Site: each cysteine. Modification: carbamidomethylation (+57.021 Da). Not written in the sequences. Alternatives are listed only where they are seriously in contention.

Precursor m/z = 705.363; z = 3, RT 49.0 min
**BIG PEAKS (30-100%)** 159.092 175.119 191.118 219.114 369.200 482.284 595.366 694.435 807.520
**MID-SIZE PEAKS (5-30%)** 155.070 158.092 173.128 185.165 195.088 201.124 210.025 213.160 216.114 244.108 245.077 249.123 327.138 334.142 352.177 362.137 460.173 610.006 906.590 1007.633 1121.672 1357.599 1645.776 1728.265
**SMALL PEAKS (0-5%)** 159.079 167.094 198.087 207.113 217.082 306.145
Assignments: 175.119 = y1 +R; 369.200 = y3 +GH; 482.284 = y4 +L; 595.366 = y5 +I; 694.435 = y6 +V; 807.520 = y7 +I; 906.590 = y8 +V; 1007.633 = y9 +T; 1121.672 = y10 +N; 219.114 = b2 +AF; 158.092 = y1-NH3; 352.177 = y3-NH3; 191.118 = a2; 167.094 = int. GH-CO; 173.128 = int. TV-CO; 185.165 = int. VI-CO; 195.088 = int. GH; 201.124 = int. TV; 213.160 = int. VI; 216.114 = int. GW-CO; 217.082 = int. TD; 244.108 = int. GW; 245.077 = int. DE; 334.142 = int. FEG; 159.092 = imm(W)
ID: AFEGWGTDENTVIVILGHR, probability 99%
Modified residues: none; Molecular formula: C95H144N26O29; Calculated mass: 2113.0593 Da; Intensity explained: 87%; Cleavages seen: 10 of 18; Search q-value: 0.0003; Precursor neutral mass: 2113.067 Da

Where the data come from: Sample origin: Glycine max. Conditions of this sample: strain: Williams 82; material: stem; genotype: GmIFS2-YFP transgenic; treatment: Sclerotinia sclerotiorum infection; extract: anti-GFP co-immunoprecipitation. The digesting enzyme was trypsin. The peptides were measured on Q Exactive.